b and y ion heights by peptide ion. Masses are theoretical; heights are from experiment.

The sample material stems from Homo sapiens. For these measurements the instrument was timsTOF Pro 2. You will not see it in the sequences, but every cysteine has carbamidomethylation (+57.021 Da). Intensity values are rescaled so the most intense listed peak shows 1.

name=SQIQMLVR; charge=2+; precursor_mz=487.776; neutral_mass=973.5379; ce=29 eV
646.3705	1.00 [y5];
457.2405	0.82 [b4];
759.4545	0.76 [y6];
329.1819	0.24 [b3];
518.3119	0.24 [y4]
END

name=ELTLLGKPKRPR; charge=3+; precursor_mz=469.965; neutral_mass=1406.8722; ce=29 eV
476.3141	1.00 [y8^2];
532.8562	0.80 [y9^2];
583.3800	0.57 [y10^2];
419.7721	0.39 [y7^2];
327.2139	0.36 [y5^2];
391.2614	0.32 [y6^2];
428.2728	0.28 [y3];
272.1717	0.25 [y2];
653.4205	0.22 [y5];
639.9221	0.15 [y11^2];
838.5370	0.07 [y7];
556.3678	0.06 [y4];
951.6210	0.06 [y8]
END

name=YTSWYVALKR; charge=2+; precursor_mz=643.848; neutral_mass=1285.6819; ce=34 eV
538.2296	1.00 [b4];
749.4669	0.97 [y6];
1022.5782	0.47 [y8];
586.4035	0.38 [y5];
487.3351	0.36 [y4];
935.5461	0.14 [y7]
END

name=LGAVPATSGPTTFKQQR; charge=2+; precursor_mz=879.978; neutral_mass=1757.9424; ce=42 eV
242.1499	1.00 [b3];
807.4471	0.92 [y6];
1149.6011	0.92 [y10];
1250.6488	0.78 [y11];
1418.7386	0.76 [y13];
303.1775	0.74 [y2];
697.3879	0.72 [b8];
341.2183	0.50 [b4];
431.2361	0.50 [y3];
1062.5691	0.44 [y9];
1005.5476	0.40 [y8];
509.3082	0.28 [b6];
610.3559	0.20 [b7];
1321.6859	0.20 [y12]
END